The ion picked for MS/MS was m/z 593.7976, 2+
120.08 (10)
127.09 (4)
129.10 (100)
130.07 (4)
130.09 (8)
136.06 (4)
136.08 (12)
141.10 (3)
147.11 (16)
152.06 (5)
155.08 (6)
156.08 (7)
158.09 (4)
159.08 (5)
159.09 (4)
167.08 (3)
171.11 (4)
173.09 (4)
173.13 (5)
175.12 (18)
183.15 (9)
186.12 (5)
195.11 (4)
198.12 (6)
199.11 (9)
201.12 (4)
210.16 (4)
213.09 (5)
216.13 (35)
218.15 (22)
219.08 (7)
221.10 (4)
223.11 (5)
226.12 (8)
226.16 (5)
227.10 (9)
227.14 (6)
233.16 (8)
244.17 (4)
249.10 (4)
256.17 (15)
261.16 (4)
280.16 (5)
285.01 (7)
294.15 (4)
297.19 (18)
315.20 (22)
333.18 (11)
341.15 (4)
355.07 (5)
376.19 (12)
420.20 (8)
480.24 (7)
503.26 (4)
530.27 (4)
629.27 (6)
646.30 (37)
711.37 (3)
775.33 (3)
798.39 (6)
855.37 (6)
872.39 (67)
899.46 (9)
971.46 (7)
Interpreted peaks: y1-NH3 158.09, y1 175.12, b2-H2O 198.12, b2-NH3 199.11, b2 216.13, b3-H2O 297.19, b3 315.20, internal PEN 341.15, y3 420.20, y5-NH3 629.27, y5 646.30, y6 775.33, y7-NH3 855.37, y7 872.39, y8 971.46
Candidate: SKVPEPENMR
Estimated confidence: 99%
Modified residues: none
Elemental formula: C49H83N15O17S
Calculated mass: 1185.5812 Da
Precursor mass error: -0.5 ppm
Measured neutral mass: 1185.581 Da
Cleavage: one end was not made by the enzyme
Order taken from the database: S1-K2, P6-E7, N8-M9

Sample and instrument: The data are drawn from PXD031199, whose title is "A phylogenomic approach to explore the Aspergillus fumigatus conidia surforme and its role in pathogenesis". Trypsin shaving of the conidial surface of four Aspergillus species (A. fumigatus, A. fischeri, A. oerlinghausenensis, A. lentulus) in resting and swollen (4 h germinated) conidia. The aim is to find surface proteins unique to A. fumigatus. Three biological replicates per species. Conditions of this sample: material: conidial surface peptides (trypsin shaving); medium: potato dextrose agar. Proteins were digested with trypsin. Instrument of acquisition: Q Exactive HF.